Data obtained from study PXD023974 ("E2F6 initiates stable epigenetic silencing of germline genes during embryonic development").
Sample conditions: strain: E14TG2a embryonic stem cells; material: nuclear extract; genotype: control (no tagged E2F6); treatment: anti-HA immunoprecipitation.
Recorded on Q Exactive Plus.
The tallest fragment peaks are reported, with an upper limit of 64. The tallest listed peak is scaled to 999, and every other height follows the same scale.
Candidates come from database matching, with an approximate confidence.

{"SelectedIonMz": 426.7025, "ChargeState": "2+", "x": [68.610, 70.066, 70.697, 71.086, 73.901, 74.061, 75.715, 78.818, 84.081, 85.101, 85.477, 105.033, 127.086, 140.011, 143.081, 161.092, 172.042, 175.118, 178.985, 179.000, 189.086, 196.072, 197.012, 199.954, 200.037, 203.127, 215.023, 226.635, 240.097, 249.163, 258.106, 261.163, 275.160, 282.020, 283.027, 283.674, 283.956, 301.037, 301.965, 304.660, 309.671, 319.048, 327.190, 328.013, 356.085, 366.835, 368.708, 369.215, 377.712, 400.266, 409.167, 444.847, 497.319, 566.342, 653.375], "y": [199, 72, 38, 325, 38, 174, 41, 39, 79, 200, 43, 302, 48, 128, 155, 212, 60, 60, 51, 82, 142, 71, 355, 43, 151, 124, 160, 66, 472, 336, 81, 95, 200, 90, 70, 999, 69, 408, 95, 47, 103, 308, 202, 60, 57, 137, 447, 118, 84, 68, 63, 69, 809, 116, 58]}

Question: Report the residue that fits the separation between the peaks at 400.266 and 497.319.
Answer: Difference 97.053, in line with proline (P) (residue mass 97.053).

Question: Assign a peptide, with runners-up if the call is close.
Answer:
  TSS(+79.97)PPRK, probability 99%

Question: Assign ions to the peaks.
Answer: 70.07 = immonium P; 74.06 = a1; 84.08 = immonium K-17; 161.09 = a2; 189.09 = b2; 249.16 = y4^2; 258.11 = b3-98; 283.67 = y5-98^2; 304.66 = b6-98^2; 327.19 = y6-98^2; 356.09 = b3; 377.71 = parent-98^2; 400.27 = y3; 497.32 = y4; 566.34 = y5-98; 653.38 = y6-98

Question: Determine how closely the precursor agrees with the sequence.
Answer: The calculated m/z is 426.7024, so the error is +0.3 ppm.

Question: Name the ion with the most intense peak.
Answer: Ion y5-98^2 is the peak at m/z 283.674: the last 5 residues (SPPRK), charge 2+ after loss of phosphoric acid.

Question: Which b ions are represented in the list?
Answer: b2 and b3.